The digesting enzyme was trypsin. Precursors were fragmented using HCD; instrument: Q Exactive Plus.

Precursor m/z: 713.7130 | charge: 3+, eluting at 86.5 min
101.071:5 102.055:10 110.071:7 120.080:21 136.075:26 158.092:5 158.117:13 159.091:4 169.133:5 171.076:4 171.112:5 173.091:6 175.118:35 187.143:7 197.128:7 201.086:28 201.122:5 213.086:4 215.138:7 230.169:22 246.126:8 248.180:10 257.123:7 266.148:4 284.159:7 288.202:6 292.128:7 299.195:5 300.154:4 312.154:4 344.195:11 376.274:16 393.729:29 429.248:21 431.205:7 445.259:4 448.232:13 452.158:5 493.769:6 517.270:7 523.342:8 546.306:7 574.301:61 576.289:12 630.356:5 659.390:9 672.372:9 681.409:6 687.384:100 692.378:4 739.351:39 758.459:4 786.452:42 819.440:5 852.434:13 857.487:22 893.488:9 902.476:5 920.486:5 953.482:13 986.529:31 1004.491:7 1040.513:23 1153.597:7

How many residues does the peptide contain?
The peptide has 17 residues.

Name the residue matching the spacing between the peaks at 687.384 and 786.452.
Peak-to-peak difference 99.068; matches valine (V), residue mass 99.068.

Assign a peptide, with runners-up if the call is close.
[+229.1629]-GASELVAELSTLYQC[+57.0215]IR (confidence 99%)

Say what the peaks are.
m/z 101.071: Imm-Q
m/z 102.055: Imm-E
m/z 136.075: Imm-Y
m/z 158.092: y1-NH3
m/z 171.112: internal VA
m/z 173.091: internal AE-CO
m/z 175.118: y1
m/z 187.143: internal TL-CO
m/z 197.128: internal TL-H2O
m/z 201.086: internal AE
m/z 201.122: internal LS
m/z 215.138: internal TL
m/z 230.169: cleaved tag
m/z 288.202: y2
m/z 292.128: internal YQ
m/z 300.154: internal VAE
m/z 431.205: y3-NH3
m/z 445.259: b3
m/z 448.232: y3
m/z 452.158: internal YQC[+57.0215]
m/z 546.306: a4
m/z 574.301: b4
m/z 576.289: y4
m/z 659.390: a5
m/z 687.384: b5
m/z 739.351: y5
m/z 758.459: a6
m/z 786.452: b6
m/z 852.434: y6
m/z 857.487: b7
m/z 953.482: y7
m/z 986.529: b8
m/z 1040.513: y8
m/z 1153.597: y9